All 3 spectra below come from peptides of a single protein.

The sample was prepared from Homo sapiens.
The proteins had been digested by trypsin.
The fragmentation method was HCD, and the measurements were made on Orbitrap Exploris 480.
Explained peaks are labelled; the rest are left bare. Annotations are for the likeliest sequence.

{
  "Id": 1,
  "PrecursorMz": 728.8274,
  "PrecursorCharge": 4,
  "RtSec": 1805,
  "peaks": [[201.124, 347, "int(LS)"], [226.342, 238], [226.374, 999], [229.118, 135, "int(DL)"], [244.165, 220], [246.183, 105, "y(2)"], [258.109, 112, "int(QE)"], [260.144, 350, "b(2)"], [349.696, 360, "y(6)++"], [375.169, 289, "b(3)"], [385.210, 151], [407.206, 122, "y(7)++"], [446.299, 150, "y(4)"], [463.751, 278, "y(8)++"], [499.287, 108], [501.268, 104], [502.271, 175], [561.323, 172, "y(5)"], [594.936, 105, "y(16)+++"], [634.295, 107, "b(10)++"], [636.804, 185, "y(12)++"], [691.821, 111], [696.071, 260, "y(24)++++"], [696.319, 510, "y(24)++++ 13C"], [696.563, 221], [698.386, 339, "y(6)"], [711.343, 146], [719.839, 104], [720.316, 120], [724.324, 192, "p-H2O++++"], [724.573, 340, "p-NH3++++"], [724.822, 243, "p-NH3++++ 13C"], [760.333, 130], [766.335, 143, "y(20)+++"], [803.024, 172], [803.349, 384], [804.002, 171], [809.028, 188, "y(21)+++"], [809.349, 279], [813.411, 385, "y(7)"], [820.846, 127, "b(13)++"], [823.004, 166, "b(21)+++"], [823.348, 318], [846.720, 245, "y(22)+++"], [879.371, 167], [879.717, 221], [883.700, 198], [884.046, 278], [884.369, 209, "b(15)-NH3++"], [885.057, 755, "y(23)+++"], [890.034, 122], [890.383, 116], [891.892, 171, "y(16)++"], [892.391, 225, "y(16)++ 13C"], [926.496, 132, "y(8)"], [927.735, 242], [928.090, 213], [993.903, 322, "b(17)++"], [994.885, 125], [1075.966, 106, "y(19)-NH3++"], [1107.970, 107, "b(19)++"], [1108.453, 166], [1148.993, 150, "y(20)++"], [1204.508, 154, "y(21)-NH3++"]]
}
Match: MKDLQEQQEHEEDSGSDLDHDLSVK
Match probability: 99%
Lower-ranked matches: none close

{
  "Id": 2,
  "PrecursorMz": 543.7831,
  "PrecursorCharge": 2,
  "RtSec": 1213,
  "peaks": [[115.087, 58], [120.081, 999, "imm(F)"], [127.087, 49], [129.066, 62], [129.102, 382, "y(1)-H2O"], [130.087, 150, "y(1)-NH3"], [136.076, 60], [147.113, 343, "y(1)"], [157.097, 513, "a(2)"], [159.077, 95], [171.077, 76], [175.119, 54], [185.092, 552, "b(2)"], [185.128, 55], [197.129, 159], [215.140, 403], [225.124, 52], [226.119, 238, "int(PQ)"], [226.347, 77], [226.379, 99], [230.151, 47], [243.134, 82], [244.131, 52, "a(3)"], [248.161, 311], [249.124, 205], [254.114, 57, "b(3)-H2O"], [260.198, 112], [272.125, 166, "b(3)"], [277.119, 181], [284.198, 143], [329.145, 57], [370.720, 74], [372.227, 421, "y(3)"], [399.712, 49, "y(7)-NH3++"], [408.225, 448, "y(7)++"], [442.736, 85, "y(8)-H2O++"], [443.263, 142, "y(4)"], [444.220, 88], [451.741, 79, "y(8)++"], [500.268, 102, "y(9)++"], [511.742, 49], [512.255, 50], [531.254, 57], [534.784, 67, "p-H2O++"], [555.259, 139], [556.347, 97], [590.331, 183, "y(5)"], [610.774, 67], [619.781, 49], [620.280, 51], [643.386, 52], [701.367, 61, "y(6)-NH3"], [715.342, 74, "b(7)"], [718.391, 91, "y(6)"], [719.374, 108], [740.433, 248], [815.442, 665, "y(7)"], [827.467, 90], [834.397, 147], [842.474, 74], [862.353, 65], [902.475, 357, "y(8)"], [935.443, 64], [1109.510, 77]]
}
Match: SPSPQFAPQK
Match probability: 99%
Lower-ranked matches: none close

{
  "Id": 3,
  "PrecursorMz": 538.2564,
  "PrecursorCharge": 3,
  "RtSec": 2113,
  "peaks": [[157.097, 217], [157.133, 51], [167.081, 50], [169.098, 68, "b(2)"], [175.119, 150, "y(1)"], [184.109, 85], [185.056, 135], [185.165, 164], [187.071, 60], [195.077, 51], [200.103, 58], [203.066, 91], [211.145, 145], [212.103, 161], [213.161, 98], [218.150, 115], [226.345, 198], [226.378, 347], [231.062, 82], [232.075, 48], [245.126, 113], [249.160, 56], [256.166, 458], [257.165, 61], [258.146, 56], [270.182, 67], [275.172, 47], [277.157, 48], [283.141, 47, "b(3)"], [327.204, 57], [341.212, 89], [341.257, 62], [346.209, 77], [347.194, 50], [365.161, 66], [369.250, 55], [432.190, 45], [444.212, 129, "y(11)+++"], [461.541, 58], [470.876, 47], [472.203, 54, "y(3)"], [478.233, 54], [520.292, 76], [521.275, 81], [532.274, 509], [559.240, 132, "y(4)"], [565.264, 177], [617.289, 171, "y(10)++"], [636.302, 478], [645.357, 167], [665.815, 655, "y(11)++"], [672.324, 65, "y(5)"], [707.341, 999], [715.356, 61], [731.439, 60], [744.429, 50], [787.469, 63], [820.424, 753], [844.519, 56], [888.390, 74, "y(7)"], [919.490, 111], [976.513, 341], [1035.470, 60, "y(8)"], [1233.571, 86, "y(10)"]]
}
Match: APNPPTFSELSHC[Carbamidomethyl]R
Match probability: 99%
Lower-ranked matches: none close
Probably mixed in: VGVLAASMEAK [z=2] - b(2) 157.097, y(2) 218.150, b(3) 256.166, y(3) 347.194, b(4) 369.250, y(4) 478.233, y(5) 565.264, y(6) 636.302, y(7) 707.341, y(8) 820.424, y(9) 919.490, y(10) 976.513

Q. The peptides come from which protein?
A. Protein Shroom2 (SHROOM2, Q13796).